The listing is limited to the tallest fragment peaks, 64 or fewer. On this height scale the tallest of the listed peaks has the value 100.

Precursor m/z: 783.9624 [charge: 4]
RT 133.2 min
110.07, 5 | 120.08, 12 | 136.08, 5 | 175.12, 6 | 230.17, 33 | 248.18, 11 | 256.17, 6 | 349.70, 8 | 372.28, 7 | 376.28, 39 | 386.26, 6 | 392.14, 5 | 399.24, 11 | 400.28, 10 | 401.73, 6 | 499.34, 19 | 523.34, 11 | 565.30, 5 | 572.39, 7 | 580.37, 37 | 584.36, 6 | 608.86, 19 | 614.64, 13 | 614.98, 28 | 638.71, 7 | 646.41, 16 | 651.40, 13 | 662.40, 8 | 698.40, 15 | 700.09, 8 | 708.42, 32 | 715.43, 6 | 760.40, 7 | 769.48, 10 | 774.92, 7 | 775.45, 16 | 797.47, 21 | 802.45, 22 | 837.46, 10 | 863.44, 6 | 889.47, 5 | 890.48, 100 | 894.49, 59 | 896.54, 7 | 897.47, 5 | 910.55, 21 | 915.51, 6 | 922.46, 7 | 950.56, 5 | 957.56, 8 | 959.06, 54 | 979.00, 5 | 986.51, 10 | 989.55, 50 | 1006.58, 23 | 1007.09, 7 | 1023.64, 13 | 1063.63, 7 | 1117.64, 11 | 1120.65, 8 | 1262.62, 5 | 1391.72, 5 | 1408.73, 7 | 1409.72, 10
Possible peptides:
1. GIVFEDVK[+229.1629]VPK[+229.1629]ENVLIGEGAGFK[+229.1629]: high
Elemental formula: C137[13C]12H241N30[15N]3O39 | Calculated mass: 3131.8203 Da | Precursor error: +0.1 ppm | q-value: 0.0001 | Organism: Felis catus | Observed mass: 3131.820 Da
Peak assignments: [(376.28, "y1 +K[+229.1629]"), (523.34, "y2 +F"), (580.37, "y3 +G"), (651.40, "y4 +A"), (708.42, "y5 +G"), (837.46, "y6 +E"), (894.49, "y7 +G"), (1120.65, "y9 +LI"), (959.06, "y14++"), (1117.64, "b8"), (608.86, "b9++ +V"), (957.56, "b13++"), (638.71, "b13+++"), (1007.09, "b14++ +V"), (1063.63, "b15++ +L"), (950.56, "y14-NH3++"), (399.24, "b4-H2O"), (392.14, "internal FED"), (584.36, "internal PK[+229.1629]E"), (698.40, "internal PK[+229.1629]EN"), (797.47, "internal PK[+229.1629]ENV"), (910.55, "internal PK[+229.1629]ENVL"), (120.08, "immonium F"), (230.17, "intact tag")]

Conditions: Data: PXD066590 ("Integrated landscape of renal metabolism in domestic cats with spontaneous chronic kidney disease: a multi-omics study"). Source species: Felis catus. Sample conditions: material: kidney medulla. Digestion was done with trypsin. MS used: Orbitrap Fusion Lumos.